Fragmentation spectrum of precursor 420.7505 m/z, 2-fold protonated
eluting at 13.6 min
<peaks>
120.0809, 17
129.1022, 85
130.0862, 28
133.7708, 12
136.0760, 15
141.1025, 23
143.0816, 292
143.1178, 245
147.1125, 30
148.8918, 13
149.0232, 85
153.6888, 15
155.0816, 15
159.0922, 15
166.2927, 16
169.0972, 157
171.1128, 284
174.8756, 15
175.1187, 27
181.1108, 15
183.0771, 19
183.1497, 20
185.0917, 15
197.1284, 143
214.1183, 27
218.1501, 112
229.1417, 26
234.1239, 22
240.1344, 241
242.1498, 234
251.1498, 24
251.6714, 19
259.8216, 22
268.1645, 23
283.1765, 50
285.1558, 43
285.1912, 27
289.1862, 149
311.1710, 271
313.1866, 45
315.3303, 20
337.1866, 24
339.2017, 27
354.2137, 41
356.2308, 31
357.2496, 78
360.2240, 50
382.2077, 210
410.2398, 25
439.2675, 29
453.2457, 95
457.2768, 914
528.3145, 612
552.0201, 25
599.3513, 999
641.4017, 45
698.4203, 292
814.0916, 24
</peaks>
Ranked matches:
- AAVAAPAAAK (confidence 0.99)
Chemical formula: C37H65N11O11
Mass error: -0.1 ppm
Explained intensity: 80%
Backbone bonds with an ion: 8 of 9
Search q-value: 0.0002
Source protein: Antenna complex alpha/beta subunit domain-containing protein (THSYN_31120, A0A2K8UJJ5)
Protein positions: 64-73
Taxon: Candidatus Thiodictyon
Measured neutral mass: 839.486 Da
Residues the ladder does not order: none
Marked peaks:
- 599.3513: y7
- 457.2768: y5
- 528.3145: y6
- 143.0816: b2
- 698.4203: y8
- 171.1128: int(AV)
- 311.1710: int(AAPA)
- 143.1178: int(AV-CO)
- 240.1344: int(AAP)
- 242.1498: b3
- 169.0972: int(AP)
- 289.1862: y3
- 218.1501: y2
- 129.1022: y1-H2O
- 360.2240: y4
- 313.1866: b4
- 147.1125: y1
- 130.0862: y1-NH3
- 285.1912: a4
- 339.2017: int(VAAP)
- 214.1183: int(AAA)
- 229.1417: y5²⁺
- 141.1025: int(AP-CO)

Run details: Sample organism: Candidatus Thiodictyon syntrophicum str. Cad16. Conditions of this sample: strain: Cad16T; genome: GCA_002813775.1; material: cells from in situ dialysis bag culture; medium: autotrophic Pfennig's medium II; setting: Lake Cadagno chemocline, in situ. The proteins had been digested by trypsin. Recorded with HCD fragmentation (instrument: Q Exactive).